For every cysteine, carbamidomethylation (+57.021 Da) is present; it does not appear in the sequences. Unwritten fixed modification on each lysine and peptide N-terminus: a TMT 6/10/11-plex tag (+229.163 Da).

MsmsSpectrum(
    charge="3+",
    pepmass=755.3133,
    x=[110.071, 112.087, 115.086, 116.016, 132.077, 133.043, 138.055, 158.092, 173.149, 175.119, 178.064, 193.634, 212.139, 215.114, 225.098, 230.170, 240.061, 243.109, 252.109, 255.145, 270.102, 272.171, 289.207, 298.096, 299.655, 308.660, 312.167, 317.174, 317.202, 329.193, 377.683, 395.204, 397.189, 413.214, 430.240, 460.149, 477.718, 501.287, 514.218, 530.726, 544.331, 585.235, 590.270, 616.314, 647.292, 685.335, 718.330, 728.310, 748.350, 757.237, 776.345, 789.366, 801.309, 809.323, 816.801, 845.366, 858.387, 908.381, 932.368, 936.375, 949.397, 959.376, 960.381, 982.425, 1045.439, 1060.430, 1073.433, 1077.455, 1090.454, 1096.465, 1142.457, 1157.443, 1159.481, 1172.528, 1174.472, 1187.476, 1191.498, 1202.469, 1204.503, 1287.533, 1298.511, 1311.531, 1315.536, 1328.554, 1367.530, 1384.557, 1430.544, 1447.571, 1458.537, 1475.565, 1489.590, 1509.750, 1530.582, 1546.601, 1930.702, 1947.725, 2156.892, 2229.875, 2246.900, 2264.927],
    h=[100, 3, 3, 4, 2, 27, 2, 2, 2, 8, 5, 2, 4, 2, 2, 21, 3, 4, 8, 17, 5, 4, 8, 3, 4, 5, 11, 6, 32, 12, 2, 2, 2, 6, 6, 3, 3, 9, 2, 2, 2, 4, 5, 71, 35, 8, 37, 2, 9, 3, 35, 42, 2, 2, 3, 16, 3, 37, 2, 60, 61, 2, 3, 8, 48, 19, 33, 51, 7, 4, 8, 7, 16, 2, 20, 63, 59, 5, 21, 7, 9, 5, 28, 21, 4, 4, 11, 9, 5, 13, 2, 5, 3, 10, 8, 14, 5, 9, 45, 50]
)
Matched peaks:
175.119 y1
272.171 y2
329.193 y3
430.240 y4
590.270 y5
647.292 y6
718.330 y7
789.366 y8
949.397 y9
1077.455 y10
1191.498 y11
1328.554 y12
1947.725 y17
317.202 b1
501.287 b3
616.314 b4
776.345 b5
936.375 b6
1073.433 b7
1187.476 b8
1315.536 b9
1475.565 b10
1546.601 b11
809.323 b12++
158.092 y1-NH3
255.145 y2-NH3
312.167 y3-NH3
413.214 y4-NH3
932.368 y9-NH3
1060.430 y10-NH3
1174.472 y11-NH3
1311.531 y12-NH3
1930.702 y17-NH3
585.235 b8-H2O++
1298.511 b9-NH3
1458.537 b10-NH3
959.376 b15-H2O++
289.207 a1
748.350 a5
908.381 a6
1045.439 a7
1159.481 a8
1287.533 a9
1447.571 a10
215.114 internal-NQ-CO
243.109 internal-NQ
252.109 internal-HN
270.102 internal-CH-CO
298.096 internal-CH
460.149 internal-PSDC
757.237 internal-PSDCCH
110.071 H immonium
112.087 R-NH3 immonium
133.043 C(cam) immonium
230.170 whole tag
Best match: SPSDCCHNQCAAGCTGPR (prob. 99%)
Error: -0.4 ppm; Share of listed intensity explained: 79%; Bond coverage: 16 of 17; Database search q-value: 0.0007; Protein match: Epidermal growth factor receptor (EGFR, P00533); Species: Homo sapiens

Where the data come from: The analysed material came from Homo sapiens. Recorded for this sample: material: esophageal biopsy; multiplexed: Barrett's esophagus, paired adjacent normal and non-Barrett's control biopsies. Enzymatic digestion was performed using trypsin. Data acquired on Q Exactive HF-X. Peaks come from MaxQuant's processed lists, in which most multiply charged fragments are given as 1+.